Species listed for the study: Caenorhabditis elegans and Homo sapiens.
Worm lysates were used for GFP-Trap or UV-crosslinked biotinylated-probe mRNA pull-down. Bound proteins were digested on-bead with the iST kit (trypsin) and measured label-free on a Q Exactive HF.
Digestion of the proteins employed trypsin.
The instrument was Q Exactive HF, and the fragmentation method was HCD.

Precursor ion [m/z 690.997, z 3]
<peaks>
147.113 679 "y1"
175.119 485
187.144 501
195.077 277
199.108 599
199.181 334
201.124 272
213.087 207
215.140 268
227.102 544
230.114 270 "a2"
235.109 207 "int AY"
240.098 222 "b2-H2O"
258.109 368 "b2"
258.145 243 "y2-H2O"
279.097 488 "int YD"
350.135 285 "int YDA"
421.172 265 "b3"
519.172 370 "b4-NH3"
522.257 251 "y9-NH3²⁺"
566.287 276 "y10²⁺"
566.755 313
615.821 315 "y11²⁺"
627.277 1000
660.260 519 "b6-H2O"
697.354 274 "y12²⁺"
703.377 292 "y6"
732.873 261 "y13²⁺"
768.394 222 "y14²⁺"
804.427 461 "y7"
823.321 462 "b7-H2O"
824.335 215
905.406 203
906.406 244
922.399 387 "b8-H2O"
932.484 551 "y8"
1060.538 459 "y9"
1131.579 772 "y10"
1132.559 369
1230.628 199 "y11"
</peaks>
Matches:
- QEYDAAYVAQQTAAREEK, very strong, 99%
PTMs: none | Theoretical neutral mass: 2069.9654 Da | Intensity explained: 61% | Backbone bonds with an ion: 12 of 17 | Protein: Structural maintenance of chromosomes protein 3 (smc-3, B2FDA8) | Position in protein: 461-478 | Organism: Caenorhabditis elegans | Precursor neutral mass: 2069.969 Da